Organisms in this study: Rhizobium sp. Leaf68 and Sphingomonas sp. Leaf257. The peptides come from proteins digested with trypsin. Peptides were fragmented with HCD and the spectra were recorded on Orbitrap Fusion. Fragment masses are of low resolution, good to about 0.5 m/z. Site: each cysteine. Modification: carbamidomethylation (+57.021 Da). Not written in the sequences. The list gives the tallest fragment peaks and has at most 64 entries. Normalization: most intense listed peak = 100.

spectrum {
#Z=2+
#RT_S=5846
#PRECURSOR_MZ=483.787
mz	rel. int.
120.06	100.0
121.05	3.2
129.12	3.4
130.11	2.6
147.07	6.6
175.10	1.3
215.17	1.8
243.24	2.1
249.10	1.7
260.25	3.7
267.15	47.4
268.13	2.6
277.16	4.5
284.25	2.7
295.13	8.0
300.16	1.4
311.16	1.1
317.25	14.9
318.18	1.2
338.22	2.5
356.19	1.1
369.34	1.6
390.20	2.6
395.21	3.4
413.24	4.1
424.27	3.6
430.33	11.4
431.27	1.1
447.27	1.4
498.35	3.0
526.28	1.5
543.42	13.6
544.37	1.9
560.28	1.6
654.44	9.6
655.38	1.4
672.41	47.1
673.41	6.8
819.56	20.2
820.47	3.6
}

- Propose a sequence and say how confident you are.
  FFELLGLK
ID confidence: confident, 99%
Other candidates: none found

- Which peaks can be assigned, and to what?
  y1 +K at 147.07, y2 +L at 260.25, y3 +G at 317.25, y4 +L at 430.33, y5 +L at 543.42, y6 +E at 672.41, y7 +F at 819.56, b2 +FF at 295.13, b3 +E at 424.27, b7 at 820.47, y1-18 at 129.12, y2-17 at 243.24, y4-17 at 413.24, y6-18 at 654.44, b2-18 at 277.16, a2 at 267.15, y4 13C at 431.27, y5 13C at 544.37, y6 13C at 673.41